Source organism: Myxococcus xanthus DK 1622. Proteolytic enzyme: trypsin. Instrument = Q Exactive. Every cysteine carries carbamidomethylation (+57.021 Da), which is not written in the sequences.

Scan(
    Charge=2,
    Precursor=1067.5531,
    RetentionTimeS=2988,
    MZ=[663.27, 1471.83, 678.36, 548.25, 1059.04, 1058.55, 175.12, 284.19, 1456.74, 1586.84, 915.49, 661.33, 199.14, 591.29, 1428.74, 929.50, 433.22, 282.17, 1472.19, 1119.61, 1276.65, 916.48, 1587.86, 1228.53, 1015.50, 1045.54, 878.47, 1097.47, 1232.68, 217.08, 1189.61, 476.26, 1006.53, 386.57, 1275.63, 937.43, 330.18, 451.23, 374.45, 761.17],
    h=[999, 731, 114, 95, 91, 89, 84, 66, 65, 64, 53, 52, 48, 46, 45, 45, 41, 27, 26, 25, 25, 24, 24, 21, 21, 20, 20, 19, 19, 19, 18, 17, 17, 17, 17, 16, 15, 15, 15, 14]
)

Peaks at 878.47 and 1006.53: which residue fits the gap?
The distance between the peaks is 128.06, which fits the residue mass of glutamine (Q), 128.06.

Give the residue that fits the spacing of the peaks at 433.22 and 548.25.
The peaks are 115.03 apart, matching aspartate (D) with residue mass 115.03.

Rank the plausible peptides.
FERDDPAAILQTVPGVYSR (99%)

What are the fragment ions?
y1 = 175.12 | b3 = 433.22 | b4 = 548.25 | y6-NH3 = 661.33 | b5 = 663.27 | y6 = 678.36 | y8 = 878.47 | y17++ = 929.50 | y9 = 1006.53 | b9 = 1015.50 | parent-H2O++ = 1058.55 | parent-NH3++ = 1059.04 | y10 = 1119.61 | y11 = 1232.68 | a13 = 1428.74 | b13 = 1456.74 | y14 = 1471.83 | y15 = 1586.84